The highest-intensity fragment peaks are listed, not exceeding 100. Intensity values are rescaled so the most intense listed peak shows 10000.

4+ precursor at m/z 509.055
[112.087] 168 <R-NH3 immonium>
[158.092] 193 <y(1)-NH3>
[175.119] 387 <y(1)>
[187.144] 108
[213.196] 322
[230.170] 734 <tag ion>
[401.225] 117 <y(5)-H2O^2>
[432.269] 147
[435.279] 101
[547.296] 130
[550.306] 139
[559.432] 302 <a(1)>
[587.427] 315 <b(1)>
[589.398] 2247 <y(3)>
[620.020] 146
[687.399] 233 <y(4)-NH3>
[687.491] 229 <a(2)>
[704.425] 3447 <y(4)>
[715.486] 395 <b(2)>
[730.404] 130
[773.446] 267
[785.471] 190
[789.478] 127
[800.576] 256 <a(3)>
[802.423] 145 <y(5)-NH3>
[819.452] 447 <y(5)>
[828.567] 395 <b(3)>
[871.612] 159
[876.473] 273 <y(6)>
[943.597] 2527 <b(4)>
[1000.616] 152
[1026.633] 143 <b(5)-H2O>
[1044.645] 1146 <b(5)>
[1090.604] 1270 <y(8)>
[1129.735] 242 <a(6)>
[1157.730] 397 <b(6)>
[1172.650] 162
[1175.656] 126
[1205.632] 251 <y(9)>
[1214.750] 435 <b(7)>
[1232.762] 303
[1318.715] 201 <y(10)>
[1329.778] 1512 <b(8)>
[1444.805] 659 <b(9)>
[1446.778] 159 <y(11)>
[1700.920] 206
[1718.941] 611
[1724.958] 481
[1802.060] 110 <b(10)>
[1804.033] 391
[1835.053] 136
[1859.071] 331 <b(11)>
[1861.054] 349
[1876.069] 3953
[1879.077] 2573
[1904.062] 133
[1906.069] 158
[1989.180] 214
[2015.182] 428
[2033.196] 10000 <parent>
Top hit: [+229.1629]-K[+229.1629]QLDTLGN[+0.9840]DK[+229.1629]GR 0.99
PTMs: a TMT 6/10/11-plex tag on the N-terminus, a TMT 6/10/11-plex tag on K1, deamidation on N8 and a TMT 6/10/11-plex tag on K10
Formula: C79[13C]12H156N21[15N]3O27
Share of listed intensity explained: 71%
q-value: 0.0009
Protein match: Keratin, type II cytoskeletal 4 (KRT4, P19013)
Protein's organism: Homo sapiens
Precursor neutral mass: 2032.191 Da
Stretches of unproven order: none

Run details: This sample is of Homo sapiens origin. Experimental condition: material: esophageal biopsy; multiplexed: Barrett's esophagus, paired adjacent normal and non-Barrett's control biopsies. Enzyme used for proteolysis: trypsin. Instrument: Q Exactive HF-X. Where isotope peaks gave a fragment's charge, it was converted to its singly charged m/z.